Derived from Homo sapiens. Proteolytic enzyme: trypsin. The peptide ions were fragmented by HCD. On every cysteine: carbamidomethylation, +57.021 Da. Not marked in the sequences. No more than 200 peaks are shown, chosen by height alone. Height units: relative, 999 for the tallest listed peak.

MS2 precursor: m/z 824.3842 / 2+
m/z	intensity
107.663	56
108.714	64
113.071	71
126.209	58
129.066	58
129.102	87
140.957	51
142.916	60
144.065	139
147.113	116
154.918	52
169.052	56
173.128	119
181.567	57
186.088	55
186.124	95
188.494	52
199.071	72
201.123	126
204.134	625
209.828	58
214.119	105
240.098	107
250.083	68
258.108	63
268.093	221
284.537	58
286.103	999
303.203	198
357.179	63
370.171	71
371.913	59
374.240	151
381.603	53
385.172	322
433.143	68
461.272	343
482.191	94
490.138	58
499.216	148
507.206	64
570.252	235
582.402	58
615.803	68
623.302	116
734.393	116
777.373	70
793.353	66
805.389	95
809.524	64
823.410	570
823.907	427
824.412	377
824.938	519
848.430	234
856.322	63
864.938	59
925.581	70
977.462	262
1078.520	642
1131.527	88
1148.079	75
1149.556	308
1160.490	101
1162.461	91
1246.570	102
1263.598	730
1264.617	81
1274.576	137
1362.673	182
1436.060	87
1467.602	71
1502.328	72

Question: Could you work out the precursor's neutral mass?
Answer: The m/z less the proton mass (1.00728), all multiplied by 2, is 1646.754 Da.

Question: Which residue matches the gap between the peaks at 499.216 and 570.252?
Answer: Taking the difference yields 71.036, in agreement with alanine (A), residue mass 71.037.

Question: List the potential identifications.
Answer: [Acetyl]-ENVNATENCISAVGK
ID confidence: 99%

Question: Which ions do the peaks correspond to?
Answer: 147.113 y(1), 204.134 y(2), 303.203 y(3), 374.240 y(4), 461.272 y(5), 734.393 y(7), 848.430 y(8), 1078.520 y(10), 1149.556 y(11), 1263.598 y(12), 1362.673 y(13), 286.103 b(2), 385.172 b(3), 499.216 b(4), 570.252 b(5), 129.102 y(1)-H2O, 186.124 y(2)-H2O, 1246.570 y(12)-NH3, 623.302 y(12)-H2O++, 268.093 b(2)-H2O, 482.191 b(4)-NH3, 144.065 a(1), 258.108 a(2), 357.179 a(3), 173.128 int(IS-CO), 186.088 int(NA), 201.123 int(IS), 214.119 int(NV)

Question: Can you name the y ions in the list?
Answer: y1, y2, y3, y4, y5, y7, y8, y10, y11, y12 and y13.